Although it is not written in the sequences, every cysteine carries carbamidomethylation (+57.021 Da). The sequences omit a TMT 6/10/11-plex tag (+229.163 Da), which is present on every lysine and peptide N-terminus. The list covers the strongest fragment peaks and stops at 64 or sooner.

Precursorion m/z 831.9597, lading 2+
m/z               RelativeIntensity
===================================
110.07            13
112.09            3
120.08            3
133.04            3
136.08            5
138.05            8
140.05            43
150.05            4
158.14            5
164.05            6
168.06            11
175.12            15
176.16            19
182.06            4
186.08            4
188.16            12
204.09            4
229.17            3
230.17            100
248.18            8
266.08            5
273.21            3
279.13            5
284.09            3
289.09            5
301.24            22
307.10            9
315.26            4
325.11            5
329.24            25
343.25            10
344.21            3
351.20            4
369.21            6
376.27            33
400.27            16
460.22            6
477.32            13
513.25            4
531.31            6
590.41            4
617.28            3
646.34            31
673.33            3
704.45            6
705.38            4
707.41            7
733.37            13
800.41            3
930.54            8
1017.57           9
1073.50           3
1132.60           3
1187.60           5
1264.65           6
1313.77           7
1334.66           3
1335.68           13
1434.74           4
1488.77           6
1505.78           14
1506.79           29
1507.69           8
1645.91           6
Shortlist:
- VAMDSPENLTK	confident, 99%
PTMs: only the fixed ones; Chemical formula: C66[13C]8H125N15[15N]2O23S; Explained intensity: 45%; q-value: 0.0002; Order taken from the database: P6-E7
Fragment matches:
230.17	intact tag
301.24	a1
329.24	b1
376.27	y1
400.27	b2
477.32	y2
531.31	b3
590.41	y3
646.34	b4
704.45	y4
705.38	a5
733.37	b5
930.54	y6
1017.57	y7
1073.50	b8
1132.60	y8

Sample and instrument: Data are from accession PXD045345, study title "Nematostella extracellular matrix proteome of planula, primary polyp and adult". Sample organism: Nematostella vectensis. Conditions of this sample: material: decellularized mesoglea (extracellular matrix). Digestion of the proteins employed trypsin. Tandem mass spectra were obtained on Q Exactive.